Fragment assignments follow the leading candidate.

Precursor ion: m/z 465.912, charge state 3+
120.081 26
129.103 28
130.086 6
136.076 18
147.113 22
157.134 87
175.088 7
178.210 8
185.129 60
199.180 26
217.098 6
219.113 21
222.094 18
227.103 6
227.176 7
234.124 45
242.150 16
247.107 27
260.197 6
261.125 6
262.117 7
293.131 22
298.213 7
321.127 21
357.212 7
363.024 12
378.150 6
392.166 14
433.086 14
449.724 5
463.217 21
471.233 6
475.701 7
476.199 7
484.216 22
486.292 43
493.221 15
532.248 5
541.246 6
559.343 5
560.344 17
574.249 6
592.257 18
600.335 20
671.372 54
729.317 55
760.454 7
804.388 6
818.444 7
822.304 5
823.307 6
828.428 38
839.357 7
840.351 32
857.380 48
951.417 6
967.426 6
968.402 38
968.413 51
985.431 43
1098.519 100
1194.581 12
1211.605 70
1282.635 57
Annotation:
  147.113 y1
  463.217 y4
  592.257 y5
  729.317 y6
  857.380 y7
  985.431 y8
  493.221 y8^2
  1098.519 y9
  1211.605 y10
  1282.635 y11
  185.129 b2
  298.213 b3
  129.103 y1-H2O
  130.086 y1-NH3
  574.249 y5-H2O
  840.351 y7-NH3
  967.426 y8-H2O
  968.402 y8-NH3
  484.216 y8-H2O^2
  541.246 y9-NH3^2
  1194.581 y10-NH3
  157.134 a2
  199.180 int(LL-CO)
  227.176 int(LL)
  242.150 int(LQ)
Putative peptide: LALLQQHESNDK
Assignment confidence: 0.99
Competing matches: none close
Molecular formula: C59H98N18O21
Calculated mass: 1394.7154 Da
Matched intensity: 57%
Cleavages seen: 9 of 11
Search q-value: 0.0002
Protein: Chromodomain-helicase-DNA-binding protein 7 (LOC113501251, A0A7E5WBN9)
Protein's organism: Trichoplusia ni

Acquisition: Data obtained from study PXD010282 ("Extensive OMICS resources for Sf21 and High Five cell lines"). The study covers Spodoptera frugiperda and Trichoplusia ni. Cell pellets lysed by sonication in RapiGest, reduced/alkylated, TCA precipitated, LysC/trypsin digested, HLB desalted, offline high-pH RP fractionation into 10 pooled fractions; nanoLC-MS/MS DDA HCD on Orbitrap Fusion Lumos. Conditions of this sample: strain: High Five; material: cells; extract: tryptic peptides, high pH reversed-phase prefractionated; method: MaxQuant Andromeda peak list, HCD FTMS. Protease used: trypsin. The peak lists were processed by MaxQuant, which moves fragments of known charge to their 1+ m/z.